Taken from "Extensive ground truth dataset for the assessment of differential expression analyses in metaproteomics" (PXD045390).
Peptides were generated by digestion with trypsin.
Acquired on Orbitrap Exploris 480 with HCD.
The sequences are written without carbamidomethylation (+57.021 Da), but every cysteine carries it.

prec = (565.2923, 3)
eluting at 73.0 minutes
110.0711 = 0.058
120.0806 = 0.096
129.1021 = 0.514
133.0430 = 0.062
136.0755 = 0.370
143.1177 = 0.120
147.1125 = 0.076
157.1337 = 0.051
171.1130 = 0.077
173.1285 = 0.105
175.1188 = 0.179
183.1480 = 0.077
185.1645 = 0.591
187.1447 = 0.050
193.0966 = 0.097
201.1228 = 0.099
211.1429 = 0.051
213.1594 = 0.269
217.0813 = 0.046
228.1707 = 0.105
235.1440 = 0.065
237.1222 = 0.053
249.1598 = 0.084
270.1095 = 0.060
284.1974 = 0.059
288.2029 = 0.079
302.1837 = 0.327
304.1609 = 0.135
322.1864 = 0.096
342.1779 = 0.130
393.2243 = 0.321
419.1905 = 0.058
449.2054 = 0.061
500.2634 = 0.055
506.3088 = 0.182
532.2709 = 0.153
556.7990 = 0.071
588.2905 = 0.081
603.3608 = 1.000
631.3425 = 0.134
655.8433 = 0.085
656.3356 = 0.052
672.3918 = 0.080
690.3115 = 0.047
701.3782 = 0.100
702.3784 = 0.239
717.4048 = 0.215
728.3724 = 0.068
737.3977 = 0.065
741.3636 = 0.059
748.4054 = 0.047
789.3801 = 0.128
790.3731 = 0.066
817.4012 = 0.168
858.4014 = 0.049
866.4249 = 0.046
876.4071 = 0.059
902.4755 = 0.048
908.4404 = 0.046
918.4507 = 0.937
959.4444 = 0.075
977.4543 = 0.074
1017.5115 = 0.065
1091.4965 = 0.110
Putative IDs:
1) VKYEGPDSTNPLAFR, firm
Modifications: none
Monoisotopic mass: 1692.8471 Da
Precursor mass error: +4.7 ppm
Bond coverage: 9 of 14
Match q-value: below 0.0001
Precursor neutral mass: 1692.855 Da
Residues whose order the peaks leave open: V1-K2, Y3-D7
Interpreted peaks:
110.0711 = 0.058 = n/a
120.0806 = 0.096 = immonium F
129.1021 = 0.514 = n/a
133.0430 = 0.062 = n/a
136.0755 = 0.370 = immonium Y
143.1177 = 0.120 = n/a
147.1125 = 0.076 = n/a
157.1337 = 0.051 = n/a
171.1130 = 0.077 = n/a
173.1285 = 0.105 = n/a
175.1188 = 0.179 = y1
183.1480 = 0.077 = n/a
185.1645 = 0.591 = n/a
187.1447 = 0.050 = n/a
193.0966 = 0.097 = n/a
201.1228 = 0.099 = n/a
211.1429 = 0.051 = b2-17
213.1594 = 0.269 = n/a
217.0813 = 0.046 = n/a
228.1707 = 0.105 = b2
235.1440 = 0.065 = n/a
237.1222 = 0.053 = n/a
249.1598 = 0.084 = n/a
270.1095 = 0.060 = int. GPD
284.1974 = 0.059 = n/a
288.2029 = 0.079 = n/a
302.1837 = 0.327 = y5(2+)
304.1609 = 0.135 = n/a
322.1864 = 0.096 = y2
342.1779 = 0.130 = n/a
393.2243 = 0.321 = y3
419.1905 = 0.058 = n/a
449.2054 = 0.061 = n/a
500.2634 = 0.055 = n/a
506.3088 = 0.182 = y4
532.2709 = 0.153 = n/a
556.7990 = 0.071 = n/a
588.2905 = 0.081 = n/a
603.3608 = 1.000 = y5
631.3425 = 0.134 = n/a
655.8433 = 0.085 = n/a
656.3356 = 0.052 = b6-18
672.3918 = 0.080 = n/a
690.3115 = 0.047 = n/a
701.3782 = 0.100 = n/a
702.3784 = 0.239 = n/a
717.4048 = 0.215 = y6
728.3724 = 0.068 = n/a
737.3977 = 0.065 = n/a
741.3636 = 0.059 = n/a
748.4054 = 0.047 = n/a
789.3801 = 0.128 = b7
790.3731 = 0.066 = n/a
817.4012 = 0.168 = n/a
858.4014 = 0.049 = b8-18
866.4249 = 0.046 = n/a
876.4071 = 0.059 = b8
902.4755 = 0.048 = n/a
908.4404 = 0.046 = n/a
918.4507 = 0.937 = n/a
959.4444 = 0.075 = b9-18
977.4543 = 0.074 = b9
1017.5115 = 0.065 = n/a
1091.4965 = 0.110 = b10
Probably co-isolated: LVTDAVLDER [z=2] - 213.1594 is b2, 304.1609 is y2, 419.1905 is y3, 532.2709 is y4, 631.3425 is y5, 702.3784 is y6, 817.4012 is y7, 918.4507 is y8